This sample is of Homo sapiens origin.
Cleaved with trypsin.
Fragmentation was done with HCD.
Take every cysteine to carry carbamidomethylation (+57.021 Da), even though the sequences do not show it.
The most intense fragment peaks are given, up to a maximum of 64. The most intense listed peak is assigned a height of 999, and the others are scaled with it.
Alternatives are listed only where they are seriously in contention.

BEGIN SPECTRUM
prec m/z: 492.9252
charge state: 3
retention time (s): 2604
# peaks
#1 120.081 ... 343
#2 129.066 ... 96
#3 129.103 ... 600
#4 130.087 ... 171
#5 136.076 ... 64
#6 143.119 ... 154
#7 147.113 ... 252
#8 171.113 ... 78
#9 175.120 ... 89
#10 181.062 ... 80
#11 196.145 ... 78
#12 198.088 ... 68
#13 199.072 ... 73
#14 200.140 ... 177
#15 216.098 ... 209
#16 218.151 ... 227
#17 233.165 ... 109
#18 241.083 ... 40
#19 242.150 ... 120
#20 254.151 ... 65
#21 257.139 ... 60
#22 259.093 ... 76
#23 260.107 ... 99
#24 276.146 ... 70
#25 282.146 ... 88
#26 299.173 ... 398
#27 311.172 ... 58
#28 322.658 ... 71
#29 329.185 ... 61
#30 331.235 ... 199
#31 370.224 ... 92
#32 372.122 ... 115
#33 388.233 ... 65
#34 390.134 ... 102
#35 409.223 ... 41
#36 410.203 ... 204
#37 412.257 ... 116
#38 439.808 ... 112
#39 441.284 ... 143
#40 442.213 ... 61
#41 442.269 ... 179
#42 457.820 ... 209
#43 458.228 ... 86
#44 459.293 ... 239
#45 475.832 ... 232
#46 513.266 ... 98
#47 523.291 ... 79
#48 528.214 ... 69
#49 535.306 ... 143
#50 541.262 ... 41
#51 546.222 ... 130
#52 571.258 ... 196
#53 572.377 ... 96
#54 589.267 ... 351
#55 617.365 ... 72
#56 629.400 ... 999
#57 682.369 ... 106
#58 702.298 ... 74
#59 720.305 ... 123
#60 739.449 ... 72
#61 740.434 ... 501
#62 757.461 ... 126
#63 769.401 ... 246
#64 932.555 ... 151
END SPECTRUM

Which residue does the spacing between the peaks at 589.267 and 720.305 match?
Gap: 131.038 | Match: methionine (M) | Residue mass: 131.040

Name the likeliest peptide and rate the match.
* AKEEMMQGIQIAK [0.99]

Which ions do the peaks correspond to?
147.113  y1+ +K
218.151  y2+ +A
331.235  y3+ +I
459.293  y4+ +Q
572.377  y5+ +I
629.400  y6+ +G
757.461  y7+ +Q
200.140  b2+ +AK
329.185  b3+ +E
458.228  b4+ +E
589.267  b5+ +M
720.305  b6+ +M
129.103  y1-H2O+
130.087  y1-NH3+
441.284  y4-H2O+
442.269  y4-NH3+
740.434  y7-NH3+
311.172  b3-H2O+
571.258  b5-H2O+
702.298  b6-H2O+
143.119  internal GI-CO
171.113  internal GI
241.083  internal EE-H2O
242.150  internal IQ
259.093  internal EE
260.107  internal MQ
299.173  internal QGI
372.122  internal EEM-H2O
390.134  internal EEM
412.257  internal GIQI

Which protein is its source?
Kinesin-like protein KIF14 (KIF14, Q15058), residues 950 to 962.

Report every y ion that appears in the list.
y1, y2, y3, y4, y5, y6 and y7.